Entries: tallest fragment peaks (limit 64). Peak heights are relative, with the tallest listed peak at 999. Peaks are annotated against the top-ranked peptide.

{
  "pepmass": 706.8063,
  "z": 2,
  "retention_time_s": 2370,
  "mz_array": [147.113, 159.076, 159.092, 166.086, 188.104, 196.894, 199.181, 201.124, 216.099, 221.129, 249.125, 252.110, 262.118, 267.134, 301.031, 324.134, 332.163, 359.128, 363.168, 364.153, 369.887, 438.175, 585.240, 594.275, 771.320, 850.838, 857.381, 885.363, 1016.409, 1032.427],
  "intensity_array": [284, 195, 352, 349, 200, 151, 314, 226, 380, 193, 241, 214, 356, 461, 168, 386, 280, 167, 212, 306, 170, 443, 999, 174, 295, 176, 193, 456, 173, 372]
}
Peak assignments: 166.086 is y_1 +F, 267.134 is y_2 +T, 324.134 is b_3 +DAH, 438.175 is b_4 +N, 585.240 is b_5 +F, 771.320 is b_6 +W, 885.363 is b_7 +N, 1032.427 is b_8 +F, 249.125 is y_2-18, 363.168 is y_3-18, 364.153 is y_3-17, 159.076 is a_2, 188.104 is NT-28 internal, 216.099 is NT internal, 252.110 is HN internal, 262.118 is NF internal, 159.092 is imm(W)
Match: DAHNFWNFNTF
How sure: near certain
Monoisotopic mass: 1411.5945 Da
Mass error: +2.5 ppm
Intensity explained: 70%
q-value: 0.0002
Precursor neutral mass: 1411.598 Da

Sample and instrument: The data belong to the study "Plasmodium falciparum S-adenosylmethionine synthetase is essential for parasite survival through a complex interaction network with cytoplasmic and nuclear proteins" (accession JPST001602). The sample: organism: Plasmodium falciparum; strain: NF54; extract: streptavidin pull-down of biotinylated proteins; method: nanoLC-MS/MS Orbitrap Exploris 480 DDA positive mode. The sample was digested using trypsin. The peptide ions were fragmented by HCD.